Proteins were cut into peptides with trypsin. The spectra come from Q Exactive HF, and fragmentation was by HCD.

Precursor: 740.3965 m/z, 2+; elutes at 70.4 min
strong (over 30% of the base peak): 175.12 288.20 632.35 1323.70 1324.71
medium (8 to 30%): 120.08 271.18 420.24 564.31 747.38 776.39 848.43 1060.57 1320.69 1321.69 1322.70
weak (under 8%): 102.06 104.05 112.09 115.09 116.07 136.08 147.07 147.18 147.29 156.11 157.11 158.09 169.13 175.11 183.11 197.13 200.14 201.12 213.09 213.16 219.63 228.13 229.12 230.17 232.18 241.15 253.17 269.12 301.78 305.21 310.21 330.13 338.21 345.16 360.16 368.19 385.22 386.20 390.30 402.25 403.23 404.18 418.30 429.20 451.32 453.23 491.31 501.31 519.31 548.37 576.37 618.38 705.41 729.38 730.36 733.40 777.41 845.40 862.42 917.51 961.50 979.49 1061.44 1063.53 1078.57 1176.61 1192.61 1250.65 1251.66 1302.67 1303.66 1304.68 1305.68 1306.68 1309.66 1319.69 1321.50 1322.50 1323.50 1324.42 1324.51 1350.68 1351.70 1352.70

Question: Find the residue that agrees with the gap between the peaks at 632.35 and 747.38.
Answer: A gap of 115.03 fits aspartate (D), residue mass 115.03.

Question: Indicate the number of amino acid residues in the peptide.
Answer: It has 10 residues.

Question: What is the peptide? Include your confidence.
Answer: (tmtpro)-DVVDDMVNIR [99%]

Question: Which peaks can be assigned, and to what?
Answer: 288.20: y2, 175.12: y1, 632.35: y5, 747.38: y6, 848.43: b5, 420.24: b1, 271.18: y2-NH3, 158.09: y1-NH3, 1306.68: b9 isotope, 385.22: y3-NH3, 705.41: a4, 519.31: b2, 1305.68: b9, 104.05: imm M, 200.14: internal NI-CO, 305.21: tag ion, 112.09: imm R-NH3, 733.40: b4, 618.38: b3, 228.13: internal NI, 402.25: y3, 501.31: y4, 345.16: internal MVN, 330.13: internal VDD, 429.20: internal VVDD, 729.38: y6-H2O, 157.11: y1-H2O, 491.31: a2

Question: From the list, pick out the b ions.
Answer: b1, b2, b3, b4, b5 and b9.

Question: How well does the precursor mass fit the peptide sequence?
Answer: The mass error is +4.1 ppm, as the calculated m/z is 740.3935.

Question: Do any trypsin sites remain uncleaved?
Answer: None.

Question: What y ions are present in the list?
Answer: y1, y2, y3, y4, y5 and y6.